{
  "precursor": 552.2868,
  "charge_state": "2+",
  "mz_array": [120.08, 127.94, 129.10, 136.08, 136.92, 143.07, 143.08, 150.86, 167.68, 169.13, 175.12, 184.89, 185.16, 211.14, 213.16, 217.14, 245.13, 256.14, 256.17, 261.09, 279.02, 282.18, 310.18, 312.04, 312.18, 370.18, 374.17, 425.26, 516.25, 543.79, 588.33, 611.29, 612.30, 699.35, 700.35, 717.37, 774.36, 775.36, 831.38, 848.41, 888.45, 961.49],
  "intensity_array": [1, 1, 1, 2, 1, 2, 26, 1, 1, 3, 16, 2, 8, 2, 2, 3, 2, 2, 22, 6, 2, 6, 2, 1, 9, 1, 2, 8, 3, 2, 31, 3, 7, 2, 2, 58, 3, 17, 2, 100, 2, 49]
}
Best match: (+43.01)-VLMEYIHR [0.85]
Error: -0.3 ppm
Share of listed intensity explained: 82%
Cleavages seen: 7 of 7
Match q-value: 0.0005
Precursor neutral mass: 1102.559 Da
Residues whose order the peaks leave open: none
Assignments: {"136.08": "Imm-Y", "143.08": "b1", "175.12": "y1", "217.14": "internal LM-CO", "245.13": "internal LM", "256.17": "b2", "261.09": "internal ME", "312.18": "y2", "374.17": "internal LME", "425.26": "y3", "516.25": "b4", "588.33": "y4", "699.35": "y5-H2O", "700.35": "y5-NH3", "717.37": "y5", "831.38": "y6-NH3", "848.41": "y6", "961.49": "y7"}

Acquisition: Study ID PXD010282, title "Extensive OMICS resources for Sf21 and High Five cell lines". The study covers Spodoptera frugiperda and Trichoplusia ni. The protease here was trypsin. Where isotope peaks gave a fragment's charge, it was converted to its singly charged m/z.